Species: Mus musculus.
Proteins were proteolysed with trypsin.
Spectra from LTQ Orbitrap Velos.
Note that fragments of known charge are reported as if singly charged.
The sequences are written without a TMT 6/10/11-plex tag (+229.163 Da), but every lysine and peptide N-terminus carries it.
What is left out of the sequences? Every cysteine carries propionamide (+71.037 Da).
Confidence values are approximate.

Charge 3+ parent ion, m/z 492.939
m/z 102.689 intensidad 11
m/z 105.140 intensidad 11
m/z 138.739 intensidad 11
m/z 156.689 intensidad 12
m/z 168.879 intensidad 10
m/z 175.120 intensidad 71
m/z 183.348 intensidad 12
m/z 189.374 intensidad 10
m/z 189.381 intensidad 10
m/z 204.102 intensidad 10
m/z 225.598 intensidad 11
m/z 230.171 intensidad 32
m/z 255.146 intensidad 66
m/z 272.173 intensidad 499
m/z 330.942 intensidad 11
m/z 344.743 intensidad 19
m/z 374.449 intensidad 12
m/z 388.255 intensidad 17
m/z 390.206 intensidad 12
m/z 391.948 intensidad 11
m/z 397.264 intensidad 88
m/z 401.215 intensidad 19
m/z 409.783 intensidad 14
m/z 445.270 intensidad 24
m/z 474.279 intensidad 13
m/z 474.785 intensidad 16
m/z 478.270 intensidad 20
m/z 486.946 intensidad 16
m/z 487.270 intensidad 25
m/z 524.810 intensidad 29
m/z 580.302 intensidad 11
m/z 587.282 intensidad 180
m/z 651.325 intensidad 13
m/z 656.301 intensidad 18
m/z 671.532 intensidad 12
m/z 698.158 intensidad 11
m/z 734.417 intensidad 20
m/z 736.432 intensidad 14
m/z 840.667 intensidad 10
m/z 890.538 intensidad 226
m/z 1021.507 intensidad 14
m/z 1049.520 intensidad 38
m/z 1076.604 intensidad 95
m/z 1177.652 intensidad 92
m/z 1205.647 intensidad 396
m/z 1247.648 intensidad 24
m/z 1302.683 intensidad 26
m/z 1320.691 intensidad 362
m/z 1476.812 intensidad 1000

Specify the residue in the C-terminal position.
Arginine, i.e. R.

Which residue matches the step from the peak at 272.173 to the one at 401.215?
They sit 129.042 apart, and that matches glutamate (E) (residue mass 129.043).

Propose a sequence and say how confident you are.
1. TKSN(deam)GEEPR: high

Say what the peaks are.
175.12,y1
272.17,y2
401.22,y3
587.28,y5
344.74,b2²⁺
388.26,b3²⁺
890.54,b4
474.28,b5²⁺
1076.60,b6
1205.65,b7
255.15,y2-NH3
1177.65,a7
487.27,p-NH3³⁺
1476.81,p
230.17,intact tag

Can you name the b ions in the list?
b2, b3, b4, b5, b6 and b7.

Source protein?
Excitatory amino acid transporter 1 (Slc1a3, P56564), residues 2 to 10.

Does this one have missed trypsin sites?
It contains 1, located after K2.

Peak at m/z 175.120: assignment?
The peak at m/z 175.120 is the ion y1, which here means the last residue (R), charge 1+.